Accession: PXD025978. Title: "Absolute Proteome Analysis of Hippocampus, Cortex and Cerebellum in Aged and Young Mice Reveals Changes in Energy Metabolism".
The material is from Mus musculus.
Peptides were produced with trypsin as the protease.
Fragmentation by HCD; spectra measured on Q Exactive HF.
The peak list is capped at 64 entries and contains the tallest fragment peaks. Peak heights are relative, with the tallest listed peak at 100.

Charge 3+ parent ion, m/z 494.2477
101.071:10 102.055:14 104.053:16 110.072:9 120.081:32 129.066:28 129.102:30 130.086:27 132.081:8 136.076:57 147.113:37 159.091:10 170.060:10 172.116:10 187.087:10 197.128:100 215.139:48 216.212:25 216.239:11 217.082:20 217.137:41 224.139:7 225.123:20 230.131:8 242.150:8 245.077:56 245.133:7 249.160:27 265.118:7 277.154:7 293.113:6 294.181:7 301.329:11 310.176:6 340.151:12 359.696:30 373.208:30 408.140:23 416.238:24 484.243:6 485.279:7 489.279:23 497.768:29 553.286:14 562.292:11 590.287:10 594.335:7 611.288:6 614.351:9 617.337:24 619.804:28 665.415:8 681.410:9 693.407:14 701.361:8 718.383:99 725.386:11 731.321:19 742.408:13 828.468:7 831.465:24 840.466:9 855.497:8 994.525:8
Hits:
1. EIDEYITQARDK (0.99)
Mods: none
Theoretical neutral mass: 1479.7205 Da
Mass error: +0.5 ppm
Explained intensity: 58%
Precursor neutral mass: 1479.721 Da
Fragment assignments: 101.071 immonium Q | 102.055 a1 | 129.102 y1-H2O | 130.086 y1-NH3 | 136.076 immonium Y | 147.113 y1 | 215.139 a2 | 217.082 internal DE-CO | 225.123 b2-H2O | 245.077 internal DE | 249.160 internal YI-CO | 265.118 internal EY-CO | 277.154 internal YI | 293.113 internal EY | 340.151 b3-H2O | 359.696 y6^2+ | 408.140 internal DEY | 416.238 y7^2+ | 489.279 y4 | 497.768 y8^2+ | 553.286 y9-H2O^2+ | 562.292 y9^2+ | 611.288 y10-NH3^2+ | 617.337 y5 | 619.804 y10^2+ | 701.361 y6-NH3 | 718.383 y6 | 831.465 y7 | 994.525 y8